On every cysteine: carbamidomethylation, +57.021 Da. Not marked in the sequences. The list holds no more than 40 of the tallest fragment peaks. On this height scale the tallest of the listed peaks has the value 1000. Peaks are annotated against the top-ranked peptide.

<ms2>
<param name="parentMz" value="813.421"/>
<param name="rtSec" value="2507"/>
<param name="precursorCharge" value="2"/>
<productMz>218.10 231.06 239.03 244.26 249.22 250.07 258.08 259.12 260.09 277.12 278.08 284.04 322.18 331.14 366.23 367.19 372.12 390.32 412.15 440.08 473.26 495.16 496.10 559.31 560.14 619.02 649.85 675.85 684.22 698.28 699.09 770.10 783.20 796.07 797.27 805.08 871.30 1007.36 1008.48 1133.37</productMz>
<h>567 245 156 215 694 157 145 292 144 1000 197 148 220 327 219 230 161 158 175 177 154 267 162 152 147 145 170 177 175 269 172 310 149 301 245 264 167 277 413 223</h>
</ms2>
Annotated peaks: 218.10 y2; 331.14 y3; 698.28 y6; 1007.36 y9; 619.02 y11(2+); 277.12 b2; 259.12 b2-18; 372.12 b3-18; 473.26 b4-18; 249.22 a2
Sequences that fit:
* EFITQHTAFGYLAK [0.90]
Mods: none; Protein's organism: Bacillus subtilis

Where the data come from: The sample under study is from Bacillus subtilis subsp. subtilis NCIB 3610 = ATCC 6051 = DSM 10. Conditions of this sample: strain: NCIB 3610; material: pellicle biofilm cells; time: 28 h. Protein cleavage by trypsin. Fragmentation was done with HCD. Fragments were measured at unit resolution, so match them within 0.5 m/z.